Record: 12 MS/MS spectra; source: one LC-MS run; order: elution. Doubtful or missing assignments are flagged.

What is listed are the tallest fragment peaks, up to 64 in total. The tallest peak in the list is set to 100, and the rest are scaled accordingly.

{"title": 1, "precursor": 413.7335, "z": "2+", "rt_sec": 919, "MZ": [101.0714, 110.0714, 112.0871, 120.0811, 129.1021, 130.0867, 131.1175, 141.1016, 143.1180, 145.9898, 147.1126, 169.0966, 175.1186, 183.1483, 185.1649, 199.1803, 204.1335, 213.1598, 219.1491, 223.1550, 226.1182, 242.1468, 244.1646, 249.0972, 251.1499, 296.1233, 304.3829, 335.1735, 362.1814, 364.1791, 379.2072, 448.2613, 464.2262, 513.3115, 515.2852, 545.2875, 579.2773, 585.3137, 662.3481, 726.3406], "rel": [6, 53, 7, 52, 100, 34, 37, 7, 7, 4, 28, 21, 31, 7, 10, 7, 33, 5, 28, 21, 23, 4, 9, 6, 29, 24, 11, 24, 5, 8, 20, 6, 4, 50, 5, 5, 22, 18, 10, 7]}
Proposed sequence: IQHIMGK (prob. 0.85)
Bond coverage: 5 of 6
Peak assignments: 101.0714 Imm-Q; 110.0714 Imm-H; 129.1021 y1-H2O; 130.0867 y1-NH3; 147.1126 y1; 204.1335 y2; 242.1468 b2; 335.1735 y3; 362.1814 b3-NH3; 379.2072 b3; 448.2613 y4; 585.3137 y5; 662.3481 b6-H2O

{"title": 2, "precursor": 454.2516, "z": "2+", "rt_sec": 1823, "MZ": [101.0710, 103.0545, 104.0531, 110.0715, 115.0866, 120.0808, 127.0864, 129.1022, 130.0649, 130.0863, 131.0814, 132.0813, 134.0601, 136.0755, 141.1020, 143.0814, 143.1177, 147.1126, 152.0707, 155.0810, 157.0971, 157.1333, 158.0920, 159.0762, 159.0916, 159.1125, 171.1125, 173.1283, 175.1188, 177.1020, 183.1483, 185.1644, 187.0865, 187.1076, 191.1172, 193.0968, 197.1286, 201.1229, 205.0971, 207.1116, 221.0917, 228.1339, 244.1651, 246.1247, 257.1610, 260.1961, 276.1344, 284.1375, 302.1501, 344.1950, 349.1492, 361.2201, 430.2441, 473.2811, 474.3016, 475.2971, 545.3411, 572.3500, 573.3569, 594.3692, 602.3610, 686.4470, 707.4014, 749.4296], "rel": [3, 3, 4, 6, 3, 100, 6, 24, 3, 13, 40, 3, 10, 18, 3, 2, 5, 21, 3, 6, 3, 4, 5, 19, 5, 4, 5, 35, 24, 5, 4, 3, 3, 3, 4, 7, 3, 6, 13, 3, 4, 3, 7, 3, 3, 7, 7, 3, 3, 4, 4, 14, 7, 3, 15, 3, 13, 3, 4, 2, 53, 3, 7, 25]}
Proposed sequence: SAFGAISVR (prob. 0.95)
Bond coverage: 6 of 8
Peak assignments: 120.0808 Imm-F; 131.0814 a2; 158.0920 y1-NH3; 159.0762 b2; 159.1125 int SV-CO; 173.1283 int IS-CO; 175.1188 y1; 177.1020 int FG-CO; 187.1076 int SV; 201.1229 int IS; 205.0971 int FG; 257.1610 y2-NH3; 276.1344 int AFG; 344.1950 y3-NH3; 361.2201 y3; 474.3016 y4; 545.3411 y5; 602.3610 y6; 749.4296 y7

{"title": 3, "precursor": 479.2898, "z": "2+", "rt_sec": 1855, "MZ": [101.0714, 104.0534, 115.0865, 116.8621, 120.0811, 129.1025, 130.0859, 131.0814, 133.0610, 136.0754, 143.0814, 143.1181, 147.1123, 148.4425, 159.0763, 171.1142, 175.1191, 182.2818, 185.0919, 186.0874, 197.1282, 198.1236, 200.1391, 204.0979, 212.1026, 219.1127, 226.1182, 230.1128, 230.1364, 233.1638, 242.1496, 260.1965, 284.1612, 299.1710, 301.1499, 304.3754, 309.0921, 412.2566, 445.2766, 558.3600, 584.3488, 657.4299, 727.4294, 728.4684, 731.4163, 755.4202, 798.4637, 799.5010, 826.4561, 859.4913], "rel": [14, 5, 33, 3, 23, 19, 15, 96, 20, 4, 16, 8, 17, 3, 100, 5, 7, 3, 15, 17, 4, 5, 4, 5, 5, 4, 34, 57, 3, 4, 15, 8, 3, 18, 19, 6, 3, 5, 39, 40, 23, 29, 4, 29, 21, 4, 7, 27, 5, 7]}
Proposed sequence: SAAAVLGQLK (prob. 0.98)
Bond coverage: 7 of 9
Peak assignments: 101.0714 Imm-Q; 115.0865 int AA-CO; 129.1025 y1-H2O; 130.0859 y1-NH3; 131.0814 a2; 143.0814 int AA; 143.1181 int AV-CO; 147.1123 y1; 159.0763 b2; 171.1142 int AV; 186.0874 int GQ; 212.1026 b3-H2O; 230.1128 b3; 242.1496 int QL; 260.1965 y2; 299.1710 int LGQ; 301.1499 b4; 412.2566 int LGQL; 445.2766 y4; 558.3600 y5; 657.4299 y6; 728.4684 y7; 799.5010 y8

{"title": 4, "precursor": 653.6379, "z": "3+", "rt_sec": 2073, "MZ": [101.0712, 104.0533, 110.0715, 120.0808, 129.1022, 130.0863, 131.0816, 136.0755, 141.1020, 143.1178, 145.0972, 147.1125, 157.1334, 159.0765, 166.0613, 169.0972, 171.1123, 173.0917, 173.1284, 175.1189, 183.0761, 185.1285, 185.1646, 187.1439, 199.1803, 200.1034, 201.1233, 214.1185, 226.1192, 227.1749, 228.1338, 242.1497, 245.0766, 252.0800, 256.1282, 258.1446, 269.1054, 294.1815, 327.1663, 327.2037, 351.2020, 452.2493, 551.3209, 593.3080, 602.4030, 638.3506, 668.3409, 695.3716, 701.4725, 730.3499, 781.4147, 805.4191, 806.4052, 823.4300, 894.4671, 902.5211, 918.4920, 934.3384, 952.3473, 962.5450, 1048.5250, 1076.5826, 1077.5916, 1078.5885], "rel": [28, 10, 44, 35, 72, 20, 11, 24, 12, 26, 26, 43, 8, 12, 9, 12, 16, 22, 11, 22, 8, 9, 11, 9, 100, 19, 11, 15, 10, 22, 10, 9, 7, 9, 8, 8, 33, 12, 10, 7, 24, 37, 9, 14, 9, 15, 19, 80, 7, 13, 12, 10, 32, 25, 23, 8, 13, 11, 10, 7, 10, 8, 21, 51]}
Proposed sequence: no reliable match

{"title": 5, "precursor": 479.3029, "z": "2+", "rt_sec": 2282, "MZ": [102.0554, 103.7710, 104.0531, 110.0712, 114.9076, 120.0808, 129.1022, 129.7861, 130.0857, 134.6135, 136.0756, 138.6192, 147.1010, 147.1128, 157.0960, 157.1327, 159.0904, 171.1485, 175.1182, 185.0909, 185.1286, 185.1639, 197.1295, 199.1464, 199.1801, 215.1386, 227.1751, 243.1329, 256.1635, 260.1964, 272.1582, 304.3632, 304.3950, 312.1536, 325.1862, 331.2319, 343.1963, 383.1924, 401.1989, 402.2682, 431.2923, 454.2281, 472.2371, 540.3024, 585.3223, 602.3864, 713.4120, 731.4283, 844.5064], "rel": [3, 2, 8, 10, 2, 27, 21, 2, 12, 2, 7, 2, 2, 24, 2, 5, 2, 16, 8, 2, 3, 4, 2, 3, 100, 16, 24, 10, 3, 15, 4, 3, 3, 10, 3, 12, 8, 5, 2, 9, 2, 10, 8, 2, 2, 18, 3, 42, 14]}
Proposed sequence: LLESLAALK (prob. 0.98)
Bond coverage: 7 of 8
Peak assignments: 102.0554 Imm-E; 129.1022 y1-H2O; 130.0857 y1-NH3; 147.1128 y1; 157.1327 int LA-CO; 185.1286 int LA; 199.1801 a2; 215.1386 int LE-CO; 227.1751 b2; 243.1329 int LE; 256.1635 int LAA; 260.1964 y2; 272.1582 int SLA; 331.2319 y3; 343.1963 int SLAA; 401.1989 int ESLA; 402.2682 y4; 602.3864 y6; 713.4120 y7-H2O; 731.4283 y7; 844.5064 y8

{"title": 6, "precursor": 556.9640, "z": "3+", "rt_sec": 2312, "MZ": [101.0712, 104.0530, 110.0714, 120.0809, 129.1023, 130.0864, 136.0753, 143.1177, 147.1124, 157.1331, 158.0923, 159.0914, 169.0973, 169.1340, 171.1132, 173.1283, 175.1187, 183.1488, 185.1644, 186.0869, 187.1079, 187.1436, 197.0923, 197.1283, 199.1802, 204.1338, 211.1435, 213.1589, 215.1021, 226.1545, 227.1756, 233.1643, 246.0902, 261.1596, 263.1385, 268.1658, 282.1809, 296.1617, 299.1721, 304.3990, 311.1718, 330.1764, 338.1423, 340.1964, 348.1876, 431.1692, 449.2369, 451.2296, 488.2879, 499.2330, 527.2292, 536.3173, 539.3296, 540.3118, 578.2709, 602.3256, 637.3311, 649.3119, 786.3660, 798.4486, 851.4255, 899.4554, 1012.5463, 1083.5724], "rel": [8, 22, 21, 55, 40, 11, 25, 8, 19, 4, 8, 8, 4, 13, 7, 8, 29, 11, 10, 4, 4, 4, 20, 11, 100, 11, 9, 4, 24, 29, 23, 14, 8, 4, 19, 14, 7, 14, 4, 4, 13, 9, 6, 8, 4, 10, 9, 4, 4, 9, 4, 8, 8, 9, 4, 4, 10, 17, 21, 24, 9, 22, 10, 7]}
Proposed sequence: no reliable match

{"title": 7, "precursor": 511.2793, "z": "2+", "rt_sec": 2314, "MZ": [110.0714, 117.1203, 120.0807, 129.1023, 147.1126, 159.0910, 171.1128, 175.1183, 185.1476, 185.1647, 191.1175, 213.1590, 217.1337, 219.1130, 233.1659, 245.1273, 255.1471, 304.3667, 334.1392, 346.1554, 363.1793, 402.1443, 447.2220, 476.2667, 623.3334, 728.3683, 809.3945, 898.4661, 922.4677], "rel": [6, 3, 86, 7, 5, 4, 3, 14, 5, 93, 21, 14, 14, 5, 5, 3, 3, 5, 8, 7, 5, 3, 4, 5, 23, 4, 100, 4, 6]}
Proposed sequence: VIGEFIMGR (prob. 0.95)
Bond coverage: 5 of 8
Peak assignments: 120.0807 Imm-F; 171.1128 int IG; 175.1183 y1; 185.1647 a2; 213.1590 b2; 334.1392 int GEF; 346.1554 y3-NH3; 363.1793 y3; 447.2220 int IGEF; 476.2667 y4; 623.3334 y5; 809.3945 y7

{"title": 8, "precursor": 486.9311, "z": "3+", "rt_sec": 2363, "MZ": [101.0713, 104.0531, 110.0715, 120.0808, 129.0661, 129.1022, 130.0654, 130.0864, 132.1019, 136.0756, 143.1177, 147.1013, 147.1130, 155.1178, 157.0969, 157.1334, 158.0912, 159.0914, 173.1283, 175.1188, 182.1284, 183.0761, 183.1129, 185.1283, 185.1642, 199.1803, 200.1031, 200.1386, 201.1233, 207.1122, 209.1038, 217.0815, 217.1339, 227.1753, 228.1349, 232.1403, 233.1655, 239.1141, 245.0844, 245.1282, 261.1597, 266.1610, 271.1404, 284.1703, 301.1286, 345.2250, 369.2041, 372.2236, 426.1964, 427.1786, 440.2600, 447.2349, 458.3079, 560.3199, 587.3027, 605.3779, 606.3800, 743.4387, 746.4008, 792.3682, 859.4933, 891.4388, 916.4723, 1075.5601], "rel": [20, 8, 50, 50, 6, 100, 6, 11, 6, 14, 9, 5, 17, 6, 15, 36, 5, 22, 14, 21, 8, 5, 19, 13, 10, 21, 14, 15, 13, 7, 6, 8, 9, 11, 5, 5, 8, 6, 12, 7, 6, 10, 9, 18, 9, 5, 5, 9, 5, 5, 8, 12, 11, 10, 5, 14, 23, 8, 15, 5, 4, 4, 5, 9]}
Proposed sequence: ALAQALVEMHFTK (prob. 0.85)
Bond coverage: 5 of 12
Peak assignments: 101.0713 Imm-Q; 104.0531 Imm-M; 110.0715 Imm-H; 120.0808 Imm-F; 129.1022 y1-H2O; 130.0864 y1-NH3; 147.1130 y1; 157.1334 a2; 185.1283 b2; 271.1404 int AQA; 792.3682 y6; 891.4388 y7; 1075.5601 y9

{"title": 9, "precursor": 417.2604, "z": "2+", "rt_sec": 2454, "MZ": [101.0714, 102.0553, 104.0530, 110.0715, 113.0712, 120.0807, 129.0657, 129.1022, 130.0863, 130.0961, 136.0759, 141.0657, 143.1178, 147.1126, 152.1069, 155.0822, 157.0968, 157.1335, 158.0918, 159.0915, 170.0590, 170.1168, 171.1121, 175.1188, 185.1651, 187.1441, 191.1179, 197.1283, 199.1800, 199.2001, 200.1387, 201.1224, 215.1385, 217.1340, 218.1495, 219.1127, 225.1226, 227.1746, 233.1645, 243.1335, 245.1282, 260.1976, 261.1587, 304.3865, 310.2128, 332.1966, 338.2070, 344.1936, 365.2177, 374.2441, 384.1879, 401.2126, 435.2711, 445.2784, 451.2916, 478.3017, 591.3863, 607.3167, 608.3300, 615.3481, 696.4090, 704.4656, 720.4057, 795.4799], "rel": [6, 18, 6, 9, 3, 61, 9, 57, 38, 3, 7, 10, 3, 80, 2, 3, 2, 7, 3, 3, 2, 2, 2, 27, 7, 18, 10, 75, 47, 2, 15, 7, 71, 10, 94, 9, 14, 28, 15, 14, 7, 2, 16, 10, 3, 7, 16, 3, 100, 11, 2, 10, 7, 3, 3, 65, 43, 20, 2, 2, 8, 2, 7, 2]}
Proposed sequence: EILLFAK (prob. 0.50); ELLLFAK (prob. 0.45)
Peak assignments, taking the likeliest candidate: 102.0553 a1; 120.0807 Imm-F; 129.1022 y1-H2O; 130.0863 y1-NH3; 147.1126 y1; 191.1179 int FA-CO; 199.1800 int IL-CO; 200.1387 y2-H2O; 201.1224 y2-NH3; 215.1385 a2; 218.1495 y2; 219.1127 int FA; 225.1226 b2-H2O; 227.1746 int IL; 233.1645 int LF-CO; 243.1335 b2; 261.1587 int LF; 332.1966 int LFA; 338.2070 b3-H2O; 365.2177 y3; 374.2441 int LLF; 445.2784 int LLFA; 451.2916 b4-H2O; 478.3017 y4; 591.3863 y5; 704.4656 y6

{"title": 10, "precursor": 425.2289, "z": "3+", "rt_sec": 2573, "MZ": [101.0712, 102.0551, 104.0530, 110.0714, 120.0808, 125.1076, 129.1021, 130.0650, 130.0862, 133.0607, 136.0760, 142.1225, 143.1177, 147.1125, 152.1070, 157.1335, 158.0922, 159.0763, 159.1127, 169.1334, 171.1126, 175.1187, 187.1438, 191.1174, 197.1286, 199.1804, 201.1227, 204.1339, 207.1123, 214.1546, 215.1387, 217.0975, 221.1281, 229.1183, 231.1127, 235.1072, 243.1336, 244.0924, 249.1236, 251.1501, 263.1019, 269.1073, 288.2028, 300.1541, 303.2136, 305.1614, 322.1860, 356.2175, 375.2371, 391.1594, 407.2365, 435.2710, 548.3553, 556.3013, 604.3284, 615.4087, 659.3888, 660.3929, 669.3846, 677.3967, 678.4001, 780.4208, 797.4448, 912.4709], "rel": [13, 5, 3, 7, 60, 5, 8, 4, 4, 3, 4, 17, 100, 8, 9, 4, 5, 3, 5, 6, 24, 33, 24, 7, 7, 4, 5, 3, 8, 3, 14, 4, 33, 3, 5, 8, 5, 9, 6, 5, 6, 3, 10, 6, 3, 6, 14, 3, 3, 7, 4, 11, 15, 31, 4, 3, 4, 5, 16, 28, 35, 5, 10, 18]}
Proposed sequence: TLFSMKMLFR (prob. 0.65)
Peak assignments: 104.0530 Imm-M; 120.0808 Imm-F; 158.0922 y1-NH3; 175.1187 y1; 187.1438 a2; 197.1286 b2-H2O; 215.1387 b2; 305.1614 y2-NH3; 322.1860 y2; 435.2710 y3; 912.4709 y7

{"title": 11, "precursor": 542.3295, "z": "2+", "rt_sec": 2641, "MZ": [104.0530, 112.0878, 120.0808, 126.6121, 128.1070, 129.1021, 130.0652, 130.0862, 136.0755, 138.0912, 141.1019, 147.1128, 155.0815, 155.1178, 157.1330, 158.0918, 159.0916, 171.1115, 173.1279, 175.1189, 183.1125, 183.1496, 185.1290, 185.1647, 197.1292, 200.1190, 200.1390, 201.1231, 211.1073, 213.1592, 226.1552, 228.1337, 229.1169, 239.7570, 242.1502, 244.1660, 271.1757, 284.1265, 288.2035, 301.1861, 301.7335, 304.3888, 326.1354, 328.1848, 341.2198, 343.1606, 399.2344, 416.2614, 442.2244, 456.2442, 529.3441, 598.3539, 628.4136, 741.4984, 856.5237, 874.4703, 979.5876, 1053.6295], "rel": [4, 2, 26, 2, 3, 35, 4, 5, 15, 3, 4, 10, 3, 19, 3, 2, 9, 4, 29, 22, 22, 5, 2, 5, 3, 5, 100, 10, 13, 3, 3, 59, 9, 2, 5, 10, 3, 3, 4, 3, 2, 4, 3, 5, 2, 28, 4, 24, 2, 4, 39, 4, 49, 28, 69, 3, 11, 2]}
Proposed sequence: no reliable match

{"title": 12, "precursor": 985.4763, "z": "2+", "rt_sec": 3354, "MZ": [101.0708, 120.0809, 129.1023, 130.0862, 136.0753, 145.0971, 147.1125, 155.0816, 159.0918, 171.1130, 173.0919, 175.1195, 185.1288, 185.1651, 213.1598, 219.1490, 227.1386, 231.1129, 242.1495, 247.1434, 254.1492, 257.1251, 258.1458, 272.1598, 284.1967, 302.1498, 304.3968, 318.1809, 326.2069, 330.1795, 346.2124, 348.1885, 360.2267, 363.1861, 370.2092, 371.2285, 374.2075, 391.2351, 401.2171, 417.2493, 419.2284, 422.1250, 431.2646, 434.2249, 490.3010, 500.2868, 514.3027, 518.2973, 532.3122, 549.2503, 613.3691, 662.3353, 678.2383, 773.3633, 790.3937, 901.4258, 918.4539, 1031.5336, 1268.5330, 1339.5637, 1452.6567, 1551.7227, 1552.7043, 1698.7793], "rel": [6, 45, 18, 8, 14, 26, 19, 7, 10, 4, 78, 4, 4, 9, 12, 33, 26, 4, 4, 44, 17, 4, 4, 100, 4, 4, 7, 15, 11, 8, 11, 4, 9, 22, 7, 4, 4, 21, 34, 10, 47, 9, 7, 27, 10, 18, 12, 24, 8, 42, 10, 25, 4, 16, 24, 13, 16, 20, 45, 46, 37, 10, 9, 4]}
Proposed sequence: no confident match

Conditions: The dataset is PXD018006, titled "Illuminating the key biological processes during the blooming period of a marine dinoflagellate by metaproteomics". Source organism: Prorocentrum donghaiense. Metaproteomic comparison of field-collected cells of the bloom-forming marine dinoflagellate Prorocentrum donghaiense at non-bloom, mid-bloom and late-bloom stages, asking how high biomass growth is sustained under low CO2 and inorganic nutrients. The deposited runs appear to be high-pH fractions of peptide samples. Trypsin digestion, Strata-X C18 desalting, high-pH reversed-phase fractionation into 10 fractions, each analysed twice by nano-LC-MS/MS on a Q Exactive HF, data-dependent top-30 acquisition, label-free. Sample details: material: cells (field phytoplankton); setting: coastal sea, dinoflagellate bloom area; extract: tryptic peptides, high-pH reversed-phase fraction. Cleavage enzyme: trypsin. Acquisition details: instrument Q Exactive HF, fragmentation HCD.